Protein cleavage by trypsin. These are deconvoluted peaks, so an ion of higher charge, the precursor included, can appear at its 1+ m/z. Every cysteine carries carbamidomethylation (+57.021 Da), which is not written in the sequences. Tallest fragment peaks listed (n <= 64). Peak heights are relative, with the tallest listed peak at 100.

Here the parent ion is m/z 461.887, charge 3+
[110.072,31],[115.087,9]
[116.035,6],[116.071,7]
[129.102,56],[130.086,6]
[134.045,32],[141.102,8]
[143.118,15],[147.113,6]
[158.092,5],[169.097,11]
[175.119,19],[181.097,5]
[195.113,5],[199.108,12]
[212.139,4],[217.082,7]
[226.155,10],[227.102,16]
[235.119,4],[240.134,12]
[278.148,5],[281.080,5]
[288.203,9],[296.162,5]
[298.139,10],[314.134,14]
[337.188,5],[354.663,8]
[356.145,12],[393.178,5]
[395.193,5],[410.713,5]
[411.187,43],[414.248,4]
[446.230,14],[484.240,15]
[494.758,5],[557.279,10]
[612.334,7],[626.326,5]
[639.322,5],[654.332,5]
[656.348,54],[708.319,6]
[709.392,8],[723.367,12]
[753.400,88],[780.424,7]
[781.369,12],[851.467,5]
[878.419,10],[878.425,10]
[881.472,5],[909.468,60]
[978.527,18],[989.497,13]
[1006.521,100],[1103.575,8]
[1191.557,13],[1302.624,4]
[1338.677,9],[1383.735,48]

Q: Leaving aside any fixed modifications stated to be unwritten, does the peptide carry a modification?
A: Yep: oxidation on M11.

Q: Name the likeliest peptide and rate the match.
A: KPEEKPAEPPM(ox)D [near certain]

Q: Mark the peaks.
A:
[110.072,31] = unassigned,[115.087,9] = unassigned
[116.035,6] = y1-H2O,[116.071,7] = unassigned
[129.102,56] = unassigned,[130.086,6] = unassigned
[134.045,32] = y1,[141.102,8] = unassigned
[143.118,15] = unassigned,[147.113,6] = unassigned
[158.092,5] = unassigned,[169.097,11] = b3-H2O^2
[175.119,19] = unassigned,[181.097,5] = unassigned
[195.113,5] = unassigned,[199.108,12] = unassigned
[212.139,4] = unassigned,[217.082,7] = y2-CH4SO
[226.155,10] = b2,[227.102,16] = unassigned
[235.119,4] = unassigned,[240.134,12] = unassigned
[278.148,5] = unassigned,[281.080,5] = y2
[288.203,9] = unassigned,[296.162,5] = unassigned
[298.139,10] = internal PAE,[314.134,14] = y3-CH4SO
[337.188,5] = b3-H2O,[354.663,8] = unassigned
[356.145,12] = internal PEE,[393.178,5] = unassigned
[395.193,5] = internal PAEP,[410.713,5] = unassigned
[411.187,43] = y4-CH4SO,[414.248,4] = unassigned
[446.230,14] = b8-H2O^2,[484.240,15] = b4
[494.758,5] = b9-H2O^2,[557.279,10] = unassigned
[612.334,7] = b5,[626.326,5] = unassigned
[639.322,5] = unassigned,[654.332,5] = unassigned
[656.348,54] = unassigned,[708.319,6] = y7-CH4SO
[709.392,8] = b6,[723.367,12] = unassigned
[753.400,88] = unassigned,[780.424,7] = b7
[781.369,12] = unassigned,[851.467,5] = unassigned
[878.419,10] = unassigned,[878.425,10] = unassigned
[881.472,5] = a8,[909.468,60] = b8
[978.527,18] = a9,[989.497,13] = b9-NH3
[1006.521,100] = b9,[1103.575,8] = b10
[1191.557,13] = y11-CH4SO,[1302.624,4] = unassigned
[1338.677,9] = unassigned,[1383.735,48] = unassigned

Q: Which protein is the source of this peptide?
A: Nucleosome assembly protein 1-like 1 isoform X1 (LOC118270957, A0A9R0D6Y5, Spodoptera frugiperda), residues 177 to 188.